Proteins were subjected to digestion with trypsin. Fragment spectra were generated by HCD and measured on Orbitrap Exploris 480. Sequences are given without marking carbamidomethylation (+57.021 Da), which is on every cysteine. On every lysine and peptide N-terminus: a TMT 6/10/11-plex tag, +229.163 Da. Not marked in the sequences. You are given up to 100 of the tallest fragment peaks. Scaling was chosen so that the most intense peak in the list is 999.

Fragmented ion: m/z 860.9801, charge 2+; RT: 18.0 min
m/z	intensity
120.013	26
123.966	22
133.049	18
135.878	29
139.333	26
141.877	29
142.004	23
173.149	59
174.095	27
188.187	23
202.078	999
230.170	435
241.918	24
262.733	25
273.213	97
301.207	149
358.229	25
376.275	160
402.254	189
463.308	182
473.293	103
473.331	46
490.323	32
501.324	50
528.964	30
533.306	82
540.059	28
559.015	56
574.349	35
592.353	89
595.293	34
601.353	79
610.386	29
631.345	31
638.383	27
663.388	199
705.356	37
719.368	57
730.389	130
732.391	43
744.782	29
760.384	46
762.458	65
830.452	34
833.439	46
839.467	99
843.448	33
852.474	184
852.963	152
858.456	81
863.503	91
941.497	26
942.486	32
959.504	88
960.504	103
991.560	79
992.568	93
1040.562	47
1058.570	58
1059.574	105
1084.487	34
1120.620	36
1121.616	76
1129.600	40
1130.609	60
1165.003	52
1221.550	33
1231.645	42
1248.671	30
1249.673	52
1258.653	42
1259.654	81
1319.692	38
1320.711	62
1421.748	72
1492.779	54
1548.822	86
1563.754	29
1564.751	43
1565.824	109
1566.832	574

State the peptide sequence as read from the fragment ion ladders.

At charge 2+, a precursor m/z of 860.9801 gives a neutral mass of 1719.946 Da.

The y ions, taken from the C-terminus, build up from water plus a proton (19.018):
y1 376.275: +357.257 = K(+229.16)
y2 463.308: +87.033 = S
y3 592.353: +129.045 = E
y4 663.388: +71.035 = A
y5 762.458: +99.070 = V
y6 863.503: +101.045 = T
y7 991.560: +128.057 = Q
y8 1120.620: +129.060 = E
y9 1248.671: +128.051 = Q
y10 1319.692: +71.021 = A
Subtract the last y ion from the whole peptide (MH+): 401.26 = tentatively A + T, after taking off the terminal +229.16, order unknown

b series, N-terminal end first, starting from the mass of a proton (1.007):
b1 301.207: +300.200 = A with the terminal +229.16
b2 402.254: +101.047 = T
b3 473.293: +71.039 = A
b4 601.353: +128.060 = Q
b5 730.389: +129.036 = E
b6 858.456: +128.067 = Q
b7 959.504: +101.048 = T
b8 1058.570: +99.066 = V
b9 1129.600: +71.030 = A
b10 1258.653: +129.053 = E
How far from the last b ion to MH+ minus water? 444.29 = tentatively K(+229.16) + S, order unknown

The matched sequence, ATAQEQTVAESK, has a theoretical mass of 1719.941 Da.

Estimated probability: 99%
Peak labels: tag ion = 230.17; a1 = 273.21; b1 = 301.21; y1 = 376.28; b2 = 402.25; y2 = 463.31; b3 = 473.29; y3-H2O = 574.35; y3 = 592.35; b4 = 601.35; y4 = 663.39; b5 = 730.39; y5 = 762.46; a6 = 830.45; precursor-NH3(2+) = 852.47; b6 = 858.46; y6 = 863.50; b7-H2O = 941.50; b7-NH3 = 942.49; b7 = 959.50; b7+i = 960.50; y7 = 991.56; y7+i = 992.57; b8-H2O = 1040.56; b8 = 1058.57; y8 = 1120.62; b9 = 1129.60; y9-NH3 = 1231.65; y9 = 1248.67; b10 = 1258.65; y10 = 1319.69